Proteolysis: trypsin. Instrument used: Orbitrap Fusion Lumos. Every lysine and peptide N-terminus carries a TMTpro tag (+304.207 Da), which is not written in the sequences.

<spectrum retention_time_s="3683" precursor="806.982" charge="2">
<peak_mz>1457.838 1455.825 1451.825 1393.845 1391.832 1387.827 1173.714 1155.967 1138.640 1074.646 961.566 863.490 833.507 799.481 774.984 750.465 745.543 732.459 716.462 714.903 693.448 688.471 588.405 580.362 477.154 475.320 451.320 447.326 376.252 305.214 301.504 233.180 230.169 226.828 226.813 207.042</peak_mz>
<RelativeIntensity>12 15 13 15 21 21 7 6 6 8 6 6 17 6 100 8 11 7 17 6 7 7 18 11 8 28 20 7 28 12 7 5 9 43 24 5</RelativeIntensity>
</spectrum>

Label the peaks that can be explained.
  451.320 y1 +K
  580.362 y2 +E
  693.448 y3 +L
  750.465 y4 +G
  1138.640 y7 +LQM(+15.99)
  376.252 b1 +A
  475.320 b2 +V
  588.405 b3 +L
  716.462 b4 +Q
  863.490 b5 +M(+15.99)
  732.459 y4-H2O
  833.507 y5-CH4SO
  961.566 y6-CH4SO
  1074.646 y7-CH4SO
  1173.714 y8-CH4SO
  447.326 a2
  688.471 a4
  774.984 precursor-CH4SO(2+)
  305.214 whole tag

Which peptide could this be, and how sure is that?
AVLQM(+15.99)GLEK [99%]

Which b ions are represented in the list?
b1, b2, b3, b4 and b5.

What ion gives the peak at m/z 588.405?
The peak at m/z 588.405 is b3: the first 3 residues (AVL), charge 1+.